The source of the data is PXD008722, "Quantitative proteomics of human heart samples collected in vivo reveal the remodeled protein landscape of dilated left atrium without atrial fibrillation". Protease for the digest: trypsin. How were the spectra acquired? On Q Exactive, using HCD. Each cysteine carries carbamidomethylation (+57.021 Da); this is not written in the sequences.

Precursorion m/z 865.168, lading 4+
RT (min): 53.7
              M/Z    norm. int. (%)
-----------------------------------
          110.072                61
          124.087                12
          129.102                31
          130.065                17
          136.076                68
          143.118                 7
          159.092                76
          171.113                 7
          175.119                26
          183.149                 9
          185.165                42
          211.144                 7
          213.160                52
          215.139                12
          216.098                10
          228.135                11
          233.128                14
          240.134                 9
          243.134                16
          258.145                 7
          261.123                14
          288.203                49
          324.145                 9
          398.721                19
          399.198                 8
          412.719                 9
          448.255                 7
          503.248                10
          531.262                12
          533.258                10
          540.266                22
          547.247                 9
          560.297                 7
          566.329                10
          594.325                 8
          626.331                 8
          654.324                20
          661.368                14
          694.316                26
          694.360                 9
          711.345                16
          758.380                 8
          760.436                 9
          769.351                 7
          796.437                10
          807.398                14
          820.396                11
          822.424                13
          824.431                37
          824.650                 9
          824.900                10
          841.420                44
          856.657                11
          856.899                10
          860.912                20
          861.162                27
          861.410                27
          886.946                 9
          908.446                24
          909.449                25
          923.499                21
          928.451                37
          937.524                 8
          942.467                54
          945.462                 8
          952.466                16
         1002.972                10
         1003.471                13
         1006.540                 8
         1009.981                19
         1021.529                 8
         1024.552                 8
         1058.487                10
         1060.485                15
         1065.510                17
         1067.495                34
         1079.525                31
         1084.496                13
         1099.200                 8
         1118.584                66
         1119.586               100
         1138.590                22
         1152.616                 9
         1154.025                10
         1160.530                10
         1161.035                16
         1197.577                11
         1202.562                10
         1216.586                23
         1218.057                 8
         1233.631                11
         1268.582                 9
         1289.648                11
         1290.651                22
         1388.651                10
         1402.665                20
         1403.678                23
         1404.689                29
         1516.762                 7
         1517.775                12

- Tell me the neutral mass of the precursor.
  Neutral mass: 3456.643 Da; formula: (m/z − 1.00728) × 4.

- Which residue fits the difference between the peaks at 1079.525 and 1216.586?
  The observed gap, 137.061, agrees with the residue mass of histidine (H), 137.059.

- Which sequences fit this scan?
  YPIEHGIITNWDDMEKIWHHTFYNELR
Estimated confidence: 99%
Runners-up: none close

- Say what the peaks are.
    175.12 y1
  288.20 y2
  841.42 y6
  942.47 y7
  1079.53 y8
  540.27 y8^2
  1216.59 y9
  1402.67 y10
  758.38 y11^2
  822.42 y12^2
  886.95 y13^2
  952.47 y14^2
  1009.98 y15^2
  1067.50 y16^2
  1160.53 y17^2
  261.12 b2
  503.25 b4
  923.50 b8
  1024.55 b9
  1138.59 b10
  531.26 y8-H2O^2
  1058.49 y16-H2O^2
  1006.54 b9-H2O
  654.32 b11-NH3^2
  711.35 b12-H2O^2
  769.35 b13-NH3^2
  233.13 a2
  860.91 p-NH3^4
  143.12 int GI-CO
  171.11 int GI
  183.15 int PI-CO
  211.14 int PI
  215.14 int IT
  216.10 int TN
  240.13 int EK-H2O
  243.13 int IE
  258.15 int EK
  324.15 int WH
  110.07 imm H
  136.08 imm Y
  159.09 imm W
  861.16 p-NH3^4 13C
  861.41 p-NH3^4 13C2
  1161.04 y17^2 13C
  1403.68 y10 13C
  1404.69 y10 13C2

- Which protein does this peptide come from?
  Actin, alpha skeletal muscle (ACTA1, P68133), residues 71 to 97 (shared; other genes: 1).

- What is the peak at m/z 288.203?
  m/z 288.203 is identified as y2, representing the last 2 residues (LR), charge 1+.

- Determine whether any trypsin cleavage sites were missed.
  Yes, 1; the enzyme did not cut after K16.

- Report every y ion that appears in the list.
  y1, y2, y6, y7, y8, y9, y10, y11, y12, y13, y14, y15, y16 and y17.